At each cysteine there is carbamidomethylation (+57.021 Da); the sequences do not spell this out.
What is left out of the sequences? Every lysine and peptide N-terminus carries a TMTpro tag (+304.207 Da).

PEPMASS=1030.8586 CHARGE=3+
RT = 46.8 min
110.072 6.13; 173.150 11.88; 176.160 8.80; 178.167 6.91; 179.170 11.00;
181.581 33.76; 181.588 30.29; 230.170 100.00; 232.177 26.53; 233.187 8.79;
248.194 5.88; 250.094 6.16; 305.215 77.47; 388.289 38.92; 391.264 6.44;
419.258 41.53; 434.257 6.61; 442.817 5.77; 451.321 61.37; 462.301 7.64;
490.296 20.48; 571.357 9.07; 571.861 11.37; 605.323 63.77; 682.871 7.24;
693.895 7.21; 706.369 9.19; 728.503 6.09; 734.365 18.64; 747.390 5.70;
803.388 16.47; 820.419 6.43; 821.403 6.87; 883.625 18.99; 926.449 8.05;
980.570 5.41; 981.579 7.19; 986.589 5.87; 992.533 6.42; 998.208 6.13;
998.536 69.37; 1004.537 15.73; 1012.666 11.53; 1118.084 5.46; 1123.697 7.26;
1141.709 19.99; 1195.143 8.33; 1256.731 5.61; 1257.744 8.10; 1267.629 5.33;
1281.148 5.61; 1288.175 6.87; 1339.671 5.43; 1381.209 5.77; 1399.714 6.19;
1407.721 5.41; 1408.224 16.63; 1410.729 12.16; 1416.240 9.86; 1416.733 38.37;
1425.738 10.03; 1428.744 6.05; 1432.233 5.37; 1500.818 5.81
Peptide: NADES[Phospho]KEENEDEEKK, probability 0.99
Mods: phosphorylation on S5; Chemical formula: C102[13C]28H213N24[15N]8O50P; Mass error: -0.3 ppm; Matched intensity: 42%; Backbone bonds with an ion: 9 of 14; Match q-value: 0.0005; From protein: Heat shock protein 90 (PF3D7_0708400, Q8IC05); Protein positions: 248-262; Order taken from the database: S5-E10
Peaks accounted for:
305.215,tag ion
391.264,a1+
419.258,b1+
451.321,y1+
462.301,a2+
490.296,b2+
571.357,y4++
571.861,y4++ isotope
605.323,b3+
682.871,b7-H3PO4++
706.369,a4+
734.365,b4+
747.390,b8-H3PO4++
803.388,b5-H3PO4+
883.625,y2+
926.449,b11-H3PO4++
998.208,p-H3PO4+++
1012.666,y3+
1123.697,y4-H2O+
1141.709,y4+
1256.731,y5+
1257.744,y5+ isotope

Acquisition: Taxonomy: Plasmodium falciparum 3D7. Sample details: strain: 3D7; material: schizonts; treatment: compound 2 for 2 h then washout for 15 min; extract: phosphopeptides (SMOAC TiO2 and Fe-NTA), high pH reversed-phase fraction; tmt mix: PKG-GFP control, pkg T695A and pkg T695E lines (rapamycin treated), 3 biological x 2 technical replicates; fraction: 4. The proteins were cleaved with trypsin. Peptides were fragmented with HCD and the spectra were recorded on Orbitrap Eclipse.